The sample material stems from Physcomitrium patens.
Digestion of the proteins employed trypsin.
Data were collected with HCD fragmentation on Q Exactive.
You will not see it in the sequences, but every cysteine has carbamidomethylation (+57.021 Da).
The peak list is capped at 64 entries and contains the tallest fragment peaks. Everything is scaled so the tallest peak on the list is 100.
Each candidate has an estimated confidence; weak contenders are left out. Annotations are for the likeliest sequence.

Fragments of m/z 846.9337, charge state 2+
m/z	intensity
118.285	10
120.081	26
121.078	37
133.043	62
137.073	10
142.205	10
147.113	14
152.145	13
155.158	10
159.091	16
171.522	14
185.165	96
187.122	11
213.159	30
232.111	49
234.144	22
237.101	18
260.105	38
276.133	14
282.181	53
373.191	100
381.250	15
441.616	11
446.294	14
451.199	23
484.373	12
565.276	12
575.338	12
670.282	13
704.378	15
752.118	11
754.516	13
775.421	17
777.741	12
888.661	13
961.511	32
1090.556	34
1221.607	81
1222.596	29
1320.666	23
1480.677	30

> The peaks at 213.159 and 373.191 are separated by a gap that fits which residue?
The gap equals 160.032 and corresponds to cysteine (C) with carbamidomethylation, which has a residue mass of 160.031.

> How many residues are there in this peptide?
Number of residues: 15.

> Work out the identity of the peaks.
147.113	y1
234.144	y2
446.294	y4
575.338	y5
704.378	y6
775.421	y7
961.511	y9
1090.556	y10
1221.607	y11
1320.666	y12
1480.677	y13
213.159	b2
373.191	b3
185.165	a2
232.111	internal-CV-CO
260.105	internal-CV
133.043	immonium C(cam)

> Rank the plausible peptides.
VICVMESVAEELVSK
How sure: 0.99

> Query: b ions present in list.
b2 and b3.

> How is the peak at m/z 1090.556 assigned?
m/z 1090.556 = y10; the last 10 residues (ESVAEELVSK), charge 1+.

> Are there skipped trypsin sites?
Missed cleavages: none.